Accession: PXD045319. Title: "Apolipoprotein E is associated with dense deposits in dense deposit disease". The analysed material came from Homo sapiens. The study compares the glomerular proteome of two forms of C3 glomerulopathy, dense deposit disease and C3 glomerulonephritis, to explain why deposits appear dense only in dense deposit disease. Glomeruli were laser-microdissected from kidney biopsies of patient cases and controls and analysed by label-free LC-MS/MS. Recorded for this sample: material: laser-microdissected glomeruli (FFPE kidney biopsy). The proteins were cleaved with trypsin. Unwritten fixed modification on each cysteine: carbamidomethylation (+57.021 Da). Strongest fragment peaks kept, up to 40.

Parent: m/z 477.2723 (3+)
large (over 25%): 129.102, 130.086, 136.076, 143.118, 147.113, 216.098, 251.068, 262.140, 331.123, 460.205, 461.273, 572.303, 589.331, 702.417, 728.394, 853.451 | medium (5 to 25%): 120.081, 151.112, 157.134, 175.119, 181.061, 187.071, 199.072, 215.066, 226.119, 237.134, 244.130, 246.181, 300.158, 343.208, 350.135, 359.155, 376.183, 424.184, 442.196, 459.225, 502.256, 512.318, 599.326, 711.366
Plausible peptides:
- LK(me)QQSELQSQVK, 80%
Measured neutral mass: 1428.795 Da
Identified fragments: 129.10 y1-H2O, 130.09 y1-NH3, 147.11 y1, 246.18 y2, 461.27 y4, 512.32 b4, 572.30 y5-NH3, 589.33 y5, 702.42 y6, 711.37 b6-NH3, 728.39 b6